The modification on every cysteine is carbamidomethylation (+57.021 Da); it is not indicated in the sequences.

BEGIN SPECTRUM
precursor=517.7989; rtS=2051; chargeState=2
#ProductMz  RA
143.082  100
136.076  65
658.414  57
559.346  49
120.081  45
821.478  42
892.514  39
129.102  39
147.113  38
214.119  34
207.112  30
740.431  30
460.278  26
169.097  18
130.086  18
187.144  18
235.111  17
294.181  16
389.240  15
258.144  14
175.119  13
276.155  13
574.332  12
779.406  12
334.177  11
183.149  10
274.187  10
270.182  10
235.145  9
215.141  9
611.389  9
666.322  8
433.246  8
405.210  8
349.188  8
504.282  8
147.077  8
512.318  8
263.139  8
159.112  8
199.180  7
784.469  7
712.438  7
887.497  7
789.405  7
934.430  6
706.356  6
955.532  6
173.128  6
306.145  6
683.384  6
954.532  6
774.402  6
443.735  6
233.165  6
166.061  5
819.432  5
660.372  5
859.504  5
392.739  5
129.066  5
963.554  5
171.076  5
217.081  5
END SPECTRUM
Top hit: AAAYVVALEK, probability 99%
Calculated mass: 1033.5808 Da; Intensity explained: 58%; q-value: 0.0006; Order not shown by the fragments: none
Fragment ions: 129.10 y1-18 | 130.09 y1-17 | 136.08 immonium Y | 143.08 b2 | 147.11 y1 | 214.12 b3 | 235.15 int(YV-28) | 258.14 y2-18 | 263.14 int(YV) | 270.18 int(VVA) | 276.16 y2 | 306.15 int(AAY) | 334.18 int(AYV) | 389.24 y3 | 433.25 int(AYVV) | 460.28 y4 | 559.35 y5 | 658.41 y6 | 821.48 y7 | 892.51 y8 | 963.55 y9

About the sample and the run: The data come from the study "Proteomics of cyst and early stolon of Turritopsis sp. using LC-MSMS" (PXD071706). Sample conditions: organism: Turritopsis sp; material: early stolon; treatment: mechanical injury. The digest was prepared with trypsin. Spectra were acquired by HCD fragmentation; the instrument was LTQ Orbitrap.